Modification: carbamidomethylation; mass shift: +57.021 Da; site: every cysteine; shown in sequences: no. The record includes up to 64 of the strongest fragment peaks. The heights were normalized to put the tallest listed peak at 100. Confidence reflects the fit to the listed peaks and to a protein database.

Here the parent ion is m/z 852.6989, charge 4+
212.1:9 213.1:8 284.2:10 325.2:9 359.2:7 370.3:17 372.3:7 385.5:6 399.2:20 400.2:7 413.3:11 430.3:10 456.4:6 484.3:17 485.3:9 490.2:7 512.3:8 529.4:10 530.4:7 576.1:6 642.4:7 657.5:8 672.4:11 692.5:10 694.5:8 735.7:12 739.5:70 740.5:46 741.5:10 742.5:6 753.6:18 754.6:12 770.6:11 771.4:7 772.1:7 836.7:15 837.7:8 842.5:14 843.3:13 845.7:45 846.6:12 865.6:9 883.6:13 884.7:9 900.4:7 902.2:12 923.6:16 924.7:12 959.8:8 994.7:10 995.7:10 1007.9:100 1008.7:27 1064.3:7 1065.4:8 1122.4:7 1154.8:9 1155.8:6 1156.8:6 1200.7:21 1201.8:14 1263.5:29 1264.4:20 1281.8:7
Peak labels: 372.3 (y3-17), 657.5 (b6), 672.4 (y18(3+)), 753.6 (y13(2+) or b7-17), 770.6 (b7), 771.4 (b7 isotope), 772.1 (y21(3+)), 836.7 (y15-18(2+) or y23-18(3+)), 845.7 (y7 or y15(2+)), 865.6 (b8-18), 883.6 (b8), 884.7 (b8 isotope), 902.2 (y16(2+)), 1007.9 (y18(2+)), 1064.3 (y19(2+)), 1200.7 (y10), 1201.8 (y10 isotope), 1263.5 (y23(2+)), 1281.8 (b12)
Proposed peptides: {"EKIANTLIPDADLPNLPSPHAPEEDLDLTLR": 0.90}
Modifications: none; Chemical formula: C150H243N39O51; Calculated monoisotopic mass: 3406.7620 Da; Intensity explained: 38%; Backbone bonds with an ion: 8 of 30; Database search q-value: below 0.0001; From protein: Uncharacterized protein (TGME49_291880, S8EXB5); Taxon: Toxoplasma gondii; Order not shown by the fragments: E1-T6, P9-D10, A11-D12, P14-N15, L16-A21, P22-R31

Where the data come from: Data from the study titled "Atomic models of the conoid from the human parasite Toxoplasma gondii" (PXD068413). Sampled organism(s): Toxoplasma gondii. The enzyme used for digestion was trypsin. The mass spectrometer was Orbitrap Eclipse. Fragment tolerance: 0.5 m/z.